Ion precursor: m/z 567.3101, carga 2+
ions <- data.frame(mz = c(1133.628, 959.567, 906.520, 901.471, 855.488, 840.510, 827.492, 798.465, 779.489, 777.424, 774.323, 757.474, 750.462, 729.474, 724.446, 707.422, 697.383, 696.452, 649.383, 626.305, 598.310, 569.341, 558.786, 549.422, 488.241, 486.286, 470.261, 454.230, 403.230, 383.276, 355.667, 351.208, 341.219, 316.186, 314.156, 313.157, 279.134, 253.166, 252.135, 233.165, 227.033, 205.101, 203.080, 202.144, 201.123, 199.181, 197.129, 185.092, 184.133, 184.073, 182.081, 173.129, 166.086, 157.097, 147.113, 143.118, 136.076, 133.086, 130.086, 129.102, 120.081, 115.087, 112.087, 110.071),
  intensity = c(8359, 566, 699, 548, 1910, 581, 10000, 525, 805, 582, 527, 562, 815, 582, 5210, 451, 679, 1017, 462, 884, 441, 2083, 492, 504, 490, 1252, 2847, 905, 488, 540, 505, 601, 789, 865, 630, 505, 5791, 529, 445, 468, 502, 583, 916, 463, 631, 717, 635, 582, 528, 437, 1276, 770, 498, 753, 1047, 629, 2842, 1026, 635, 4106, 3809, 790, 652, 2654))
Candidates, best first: {"ILRAVGNMPY": "secure, 99%"}
Elemental formula: C51H84N14O13S; Theoretical neutral mass: 1132.6063 Da; Precursor mass error: -0.6 ppm; Bond coverage: 5 of 9; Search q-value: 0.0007; Precursor neutral mass: 1132.606 Da; Order not shown by the fragments: A4-N7
Annotation:
ion	m/z
R-NH3 immonium	112.087
Y immonium	136.076
y1	182.081
a2	199.181
y2	279.134
b3	383.276
y8^2	454.230
a7	696.452
b7-NH3	707.422
b7	724.446
a8	827.492
b8	855.488

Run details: Species: Homo sapiens. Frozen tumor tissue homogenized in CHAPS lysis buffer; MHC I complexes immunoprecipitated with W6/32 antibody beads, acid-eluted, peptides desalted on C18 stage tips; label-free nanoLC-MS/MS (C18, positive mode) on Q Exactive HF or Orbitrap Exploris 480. Sample details: material: lung tumor tissue; clinical group: non-small cell lung carcinoma; extract: MHC class I immunoprecipitation (W6/32), eluted peptides. No protease step here; the peptides were measured undigested.